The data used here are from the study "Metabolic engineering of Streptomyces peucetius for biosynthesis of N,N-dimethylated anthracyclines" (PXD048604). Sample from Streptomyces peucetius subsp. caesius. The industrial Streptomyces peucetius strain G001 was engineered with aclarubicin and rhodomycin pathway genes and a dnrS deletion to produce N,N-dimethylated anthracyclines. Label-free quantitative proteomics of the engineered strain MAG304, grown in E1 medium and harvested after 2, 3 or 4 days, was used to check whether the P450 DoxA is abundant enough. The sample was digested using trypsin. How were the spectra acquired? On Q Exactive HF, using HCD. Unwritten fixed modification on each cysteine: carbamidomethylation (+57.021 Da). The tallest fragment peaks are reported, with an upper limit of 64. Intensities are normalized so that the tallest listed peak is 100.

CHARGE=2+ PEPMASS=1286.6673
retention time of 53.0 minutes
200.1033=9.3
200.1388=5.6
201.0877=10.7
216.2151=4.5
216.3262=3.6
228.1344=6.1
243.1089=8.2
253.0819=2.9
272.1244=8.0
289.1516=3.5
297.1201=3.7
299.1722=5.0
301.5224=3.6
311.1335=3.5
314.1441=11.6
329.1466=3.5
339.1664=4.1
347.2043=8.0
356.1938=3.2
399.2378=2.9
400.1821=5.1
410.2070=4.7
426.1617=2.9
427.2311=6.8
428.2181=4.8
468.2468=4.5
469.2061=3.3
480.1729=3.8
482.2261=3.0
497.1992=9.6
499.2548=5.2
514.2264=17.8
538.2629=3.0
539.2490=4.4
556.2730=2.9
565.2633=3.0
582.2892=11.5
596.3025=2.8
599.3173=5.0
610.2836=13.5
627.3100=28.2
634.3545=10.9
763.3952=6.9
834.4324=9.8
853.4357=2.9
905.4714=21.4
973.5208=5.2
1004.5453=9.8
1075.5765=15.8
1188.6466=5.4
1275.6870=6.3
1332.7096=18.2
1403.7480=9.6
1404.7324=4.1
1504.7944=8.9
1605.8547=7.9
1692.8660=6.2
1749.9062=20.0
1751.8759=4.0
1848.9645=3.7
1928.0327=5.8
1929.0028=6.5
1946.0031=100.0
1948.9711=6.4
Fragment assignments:
- y3, 347.2043
- y6, 634.3545
- y7, 763.3952
- y8, 834.4324
- y9, 905.4714
- y10, 1004.5453
- y11, 1075.5765
- y12, 1188.6466
- y13, 1275.6870
- y14, 1332.7096
- y15, 1403.7480
- y16, 1504.7944
- y17, 1605.8547
- y18, 1692.8660
- y19, 1749.9062
- y20, 1848.9645
- y21, 1946.0031
- y21^2, 973.5208
- b2, 201.0877
- b3, 272.1244
- b4, 400.1821
- b5, 514.2264
- b6, 627.3100
- y21-18, 1928.0327
- y21-17, 1929.0028
- b5-17, 497.1992
- b6-17, 610.2836
- a6, 599.3173
- int(AQ), 200.1033
- int(NI-28), 200.1388
- int(NI), 228.1344
- int(QN), 243.1089
- int(EAQ-18), 311.1335
- int(AQN), 314.1441
- int(EAQ), 329.1466
- int(QNI), 356.1938
- int(AQNI), 427.2311
Proposed peptide: AEAQNIPVGSTTAGSIAVAAESTVATR, 0.99
Modifications: none
Chemical formula: C107H182N32O41
Monoisotopic mass: 2571.3140 Da
Error: +2.3 ppm
Intensity explained: 80%
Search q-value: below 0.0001
Source protein: Fe-S cluster assembly protein SufD (sufD, A0ABY6I6X3)
Location: 2-28
Taxon: Streptomyces peucetius
Neutral mass: 2571.320 Da
Residues whose order the peaks leave open: A1-E2, S22-V24, A25-R27